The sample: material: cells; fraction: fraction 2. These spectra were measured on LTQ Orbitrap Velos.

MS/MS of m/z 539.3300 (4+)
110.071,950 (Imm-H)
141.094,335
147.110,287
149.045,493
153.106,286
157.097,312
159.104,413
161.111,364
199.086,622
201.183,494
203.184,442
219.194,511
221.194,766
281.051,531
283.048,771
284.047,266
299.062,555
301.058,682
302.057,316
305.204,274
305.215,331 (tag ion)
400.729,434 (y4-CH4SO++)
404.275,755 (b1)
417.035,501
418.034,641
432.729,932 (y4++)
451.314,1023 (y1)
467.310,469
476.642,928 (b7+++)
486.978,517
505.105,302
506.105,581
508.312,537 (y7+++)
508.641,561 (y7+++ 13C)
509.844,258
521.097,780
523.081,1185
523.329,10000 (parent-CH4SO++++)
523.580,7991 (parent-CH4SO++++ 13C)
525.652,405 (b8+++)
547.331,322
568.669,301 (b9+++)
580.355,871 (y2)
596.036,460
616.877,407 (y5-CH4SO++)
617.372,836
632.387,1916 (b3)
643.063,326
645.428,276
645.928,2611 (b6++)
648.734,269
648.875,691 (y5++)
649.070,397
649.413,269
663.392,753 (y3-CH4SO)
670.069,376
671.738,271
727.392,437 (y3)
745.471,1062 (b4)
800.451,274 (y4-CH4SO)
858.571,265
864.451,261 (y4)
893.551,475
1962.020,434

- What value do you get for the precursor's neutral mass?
  Neutral mass = 4 × (m/z − 1.00728) = 2153.291 Da.

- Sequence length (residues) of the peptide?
  10 residues long.

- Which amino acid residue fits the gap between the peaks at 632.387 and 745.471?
  The two peaks differ by 113.084; this matches leucine or isoleucine (L/I), residue mass 113.084.

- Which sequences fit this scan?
  (itraq8)-VLDLIK(itraq8)HM(ox)EK(itraq8)
Posterior probability: 0.99

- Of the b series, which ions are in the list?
  b1, b3, b4, b6, b7, b8 and b9.

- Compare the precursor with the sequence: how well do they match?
  Against the calculated m/z of 539.3325, the error is -4.7 ppm.

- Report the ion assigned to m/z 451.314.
  You are looking at y1 at m/z 451.314, which corresponds to the last residue (K), charge 1+.

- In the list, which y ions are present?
  y1, y2, y3, y4, y5 and y7.